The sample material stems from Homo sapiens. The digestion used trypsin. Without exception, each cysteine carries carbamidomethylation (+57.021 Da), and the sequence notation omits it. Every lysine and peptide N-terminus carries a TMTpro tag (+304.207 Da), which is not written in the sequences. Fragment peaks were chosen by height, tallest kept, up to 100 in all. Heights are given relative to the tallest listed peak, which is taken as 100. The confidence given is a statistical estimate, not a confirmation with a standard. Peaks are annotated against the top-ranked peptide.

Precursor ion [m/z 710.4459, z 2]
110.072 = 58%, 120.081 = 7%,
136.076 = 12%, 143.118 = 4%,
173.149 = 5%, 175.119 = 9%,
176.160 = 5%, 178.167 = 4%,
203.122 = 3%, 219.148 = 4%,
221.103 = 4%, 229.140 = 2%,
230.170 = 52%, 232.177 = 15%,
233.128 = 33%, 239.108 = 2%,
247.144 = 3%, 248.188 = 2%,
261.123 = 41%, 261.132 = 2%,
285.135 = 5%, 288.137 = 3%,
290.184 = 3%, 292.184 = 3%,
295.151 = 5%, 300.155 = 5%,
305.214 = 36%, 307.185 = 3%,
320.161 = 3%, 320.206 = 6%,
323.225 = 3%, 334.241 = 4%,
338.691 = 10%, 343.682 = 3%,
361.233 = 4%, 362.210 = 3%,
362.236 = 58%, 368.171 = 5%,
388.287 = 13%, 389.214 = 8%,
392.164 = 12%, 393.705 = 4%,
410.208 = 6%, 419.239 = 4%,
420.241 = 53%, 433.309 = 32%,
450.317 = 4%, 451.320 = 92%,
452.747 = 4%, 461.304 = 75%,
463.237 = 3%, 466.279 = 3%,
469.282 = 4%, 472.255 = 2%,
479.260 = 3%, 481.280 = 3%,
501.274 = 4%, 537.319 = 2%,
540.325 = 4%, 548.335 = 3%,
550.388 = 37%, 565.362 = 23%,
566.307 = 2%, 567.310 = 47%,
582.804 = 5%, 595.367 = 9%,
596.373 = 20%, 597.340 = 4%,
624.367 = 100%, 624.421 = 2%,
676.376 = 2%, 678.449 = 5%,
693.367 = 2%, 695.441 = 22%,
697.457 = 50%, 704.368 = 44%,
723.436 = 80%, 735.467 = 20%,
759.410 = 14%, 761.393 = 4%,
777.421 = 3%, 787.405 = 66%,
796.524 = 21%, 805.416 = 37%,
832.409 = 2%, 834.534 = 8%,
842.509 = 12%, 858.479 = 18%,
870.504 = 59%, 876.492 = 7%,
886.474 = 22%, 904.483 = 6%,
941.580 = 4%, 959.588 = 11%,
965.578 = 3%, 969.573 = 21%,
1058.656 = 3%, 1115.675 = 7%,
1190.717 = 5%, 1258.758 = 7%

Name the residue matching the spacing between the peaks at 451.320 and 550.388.
Here the gap is 99.068, a match for valine (V) with its residue mass of 99.068.

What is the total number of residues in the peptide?
The peptide is 7 residues long.

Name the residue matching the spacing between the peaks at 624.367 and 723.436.
The separation is 99.069, consistent with valine (V) at residue mass 99.068.

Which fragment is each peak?
451.320 (y1 +K); 550.388 (y2 +V); 697.457 (y3 +F); 796.524 (y4 +V); 959.588 (y5 +Y); 1058.656 (y6 +V); 362.236 (b1 +G); 461.304 (b2 +V); 624.367 (b3 +Y); 723.436 (b4 +V); 870.504 (b5 +F); 969.573 (b6 +V); 334.241 (a1); 433.309 (a2); 596.373 (a3); 695.441 (a4); 842.509 (a5); 941.580 (a6); 219.148 (int. VF-28); 247.144 (int. VF); 362.210 (int. VYV); 410.208 (int. YVF); 120.081 (Imm-F); 136.076 (Imm-Y); 305.214 (cleaved tag)

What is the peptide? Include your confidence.
GVYVFVK [almost certain]

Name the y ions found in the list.
y1, y2, y3, y4, y5 and y6.

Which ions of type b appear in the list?
b1, b2, b3, b4, b5 and b6.

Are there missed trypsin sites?
None were missed.